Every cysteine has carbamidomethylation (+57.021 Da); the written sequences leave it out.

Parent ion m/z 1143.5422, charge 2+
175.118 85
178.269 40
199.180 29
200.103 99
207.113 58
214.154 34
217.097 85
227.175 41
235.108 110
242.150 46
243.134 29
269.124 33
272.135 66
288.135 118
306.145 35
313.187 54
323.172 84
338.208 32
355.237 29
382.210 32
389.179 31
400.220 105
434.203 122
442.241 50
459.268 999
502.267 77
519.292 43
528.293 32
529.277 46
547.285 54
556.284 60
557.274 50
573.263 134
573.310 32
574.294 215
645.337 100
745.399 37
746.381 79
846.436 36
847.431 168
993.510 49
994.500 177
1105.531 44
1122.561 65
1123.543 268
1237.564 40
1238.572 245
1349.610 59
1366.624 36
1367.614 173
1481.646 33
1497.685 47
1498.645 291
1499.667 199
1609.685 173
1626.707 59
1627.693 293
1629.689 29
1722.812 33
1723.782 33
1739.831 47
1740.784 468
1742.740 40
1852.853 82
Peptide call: FSAQLLEMEDEFTTANGLNR
How sure: firm
Modifications: none; Precursor mass error: +2.8 ppm; Cleavages seen: 13 of 19; Stretches of unproven order: F1-S2, E7-M8, E9-D10, T14-A15, G17-N19
Ion assignments: y1 at 175.12, y4 at 459.27, y5 at 573.31, y7 at 745.40, y8 at 846.44, y9 at 993.51, y10 at 1122.56, y12 at 1366.62, y14 at 1626.71, y16 at 1852.85, b2 at 235.11, b3 at 306.15, b4 at 434.20, b5 at 547.29, y2-NH3 at 272.14, y4-NH3 at 442.24, y5-NH3 at 556.28, y10-NH3 at 1105.53, y12-NH3 at 1349.61, y14-NH3 at 1609.69, b2-H2O at 217.10, b3-H2O at 288.14, b5-H2O at 529.28, a2 at 207.11, a5 at 519.29, internal LL-CO at 199.18, internal AQ at 200.10, internal QL-CO at 214.15, internal LL at 227.18, internal QL at 242.15, internal LE at 243.13, internal AQL at 313.19, internal SAQL at 400.22

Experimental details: Experimental condition: organism: Cuerna striata; material: spermatostyles (pooled from several males); extract: SDS-PAGE gel slice, in-gel tryptic digest; fraction: gel slice 2. The digest was prepared with trypsin. The peptides were measured on Orbitrap Fusion Lumos.